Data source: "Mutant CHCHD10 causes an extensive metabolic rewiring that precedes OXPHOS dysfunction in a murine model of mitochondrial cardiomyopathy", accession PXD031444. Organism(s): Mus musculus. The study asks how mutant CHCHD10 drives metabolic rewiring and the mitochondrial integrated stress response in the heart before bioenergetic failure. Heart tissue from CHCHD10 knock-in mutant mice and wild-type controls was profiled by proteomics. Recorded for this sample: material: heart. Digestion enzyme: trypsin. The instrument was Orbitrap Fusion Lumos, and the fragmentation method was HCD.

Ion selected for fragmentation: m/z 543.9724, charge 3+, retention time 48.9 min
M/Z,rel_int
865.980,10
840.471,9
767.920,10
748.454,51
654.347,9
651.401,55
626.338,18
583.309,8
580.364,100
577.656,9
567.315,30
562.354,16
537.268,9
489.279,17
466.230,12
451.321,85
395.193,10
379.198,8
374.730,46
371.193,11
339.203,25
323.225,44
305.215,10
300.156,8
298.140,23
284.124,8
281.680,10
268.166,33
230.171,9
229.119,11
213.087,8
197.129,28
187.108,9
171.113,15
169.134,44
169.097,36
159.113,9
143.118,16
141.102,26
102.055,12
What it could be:
1) VSEPVAALDPAEK[+304.2071] (99%)
Mods: a TMTpro tag on K13
Molecular formula: C66[13C]7H121N15[15N]2O24
Monoisotopic mass: 1628.8946 Da
Precursor mass error: +0.5 ppm
Share of listed intensity explained: 80%
Backbone bonds with an ion: 7 of 12
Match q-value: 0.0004
Protein: Myomesin-1 (Myom1, Q62234)
Protein's organism: Mus musculus
Stretches of unproven order: V1-S2, E3-A6, L8-D9
Fragment matches:
- immonium E, 102.055
- internal VA-CO, 143.118
- a2, 159.113
- b2-H2O, 169.097
- internal PV-CO, 169.134
- internal VA, 171.113
- b2, 187.108
- internal PV, 197.129
- internal DP, 213.087
- internal LD, 229.119
- internal PVA, 268.166
- y2-H2O++, 281.680
- internal DPA, 284.124
- b3-H2O, 298.140
- internal ALD, 300.156
- intact tag, 305.215
- internal PVAA, 339.203
- internal AALD, 371.193
- y4++, 374.730
- b4-H2O, 395.193
- y1, 451.321
- y2-H2O, 562.354
- internal PVAALD, 567.315
- y2, 580.364
- b6, 583.309
- y3, 651.401
- b7, 654.347
- y4, 748.454